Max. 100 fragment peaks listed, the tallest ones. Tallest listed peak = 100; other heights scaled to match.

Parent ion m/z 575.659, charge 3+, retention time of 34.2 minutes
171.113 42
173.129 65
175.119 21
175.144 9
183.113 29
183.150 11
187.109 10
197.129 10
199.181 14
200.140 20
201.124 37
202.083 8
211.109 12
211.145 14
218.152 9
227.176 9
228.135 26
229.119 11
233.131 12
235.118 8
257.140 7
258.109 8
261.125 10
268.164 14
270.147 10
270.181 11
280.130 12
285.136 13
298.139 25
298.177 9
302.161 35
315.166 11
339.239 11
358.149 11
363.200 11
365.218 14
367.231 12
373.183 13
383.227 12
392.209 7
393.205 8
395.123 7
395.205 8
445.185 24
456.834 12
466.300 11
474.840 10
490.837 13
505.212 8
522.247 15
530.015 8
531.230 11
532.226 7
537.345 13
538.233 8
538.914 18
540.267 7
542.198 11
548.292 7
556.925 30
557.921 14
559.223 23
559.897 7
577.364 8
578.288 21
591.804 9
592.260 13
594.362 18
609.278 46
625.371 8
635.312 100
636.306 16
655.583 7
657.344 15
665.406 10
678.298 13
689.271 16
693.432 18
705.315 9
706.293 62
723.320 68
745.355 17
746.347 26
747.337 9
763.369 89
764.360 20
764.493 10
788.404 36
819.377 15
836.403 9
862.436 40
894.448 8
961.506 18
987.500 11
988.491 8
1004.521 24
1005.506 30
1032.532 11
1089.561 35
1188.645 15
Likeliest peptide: AVVGPLVGAVVQGTNSTR
Assignment confidence: 99%
Modified residues: none; Elemental formula: C74H129N23O24; Matched intensity: 30%; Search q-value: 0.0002; Protein match: glycerol kinase (GK2, A0A8U0T5Y9); Measured neutral mass: 1723.955 Da
Ion assignments: y1 175.119, y3 363.200, y5 578.288, y6 635.312, y7 763.369, y8 862.436, y9 961.506, y10 1032.532, y11 1089.561, y12 1188.645, b2 171.113, b3 270.181, b6 537.345, b8 693.432, y7-H2O 745.355, y7-NH3 746.347, y7-H2O++ 373.183, int VGA 228.135, int GPL 268.164

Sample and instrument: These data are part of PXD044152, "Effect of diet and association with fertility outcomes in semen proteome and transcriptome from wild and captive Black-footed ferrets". Sample origin: Mustela nigripes. Sample conditions: material: semen (pooled by diet group); method: C18 nanoLC 60 min, Orbitrap Exploris 480, data-dependent acquisition. For digestion, trypsin was used.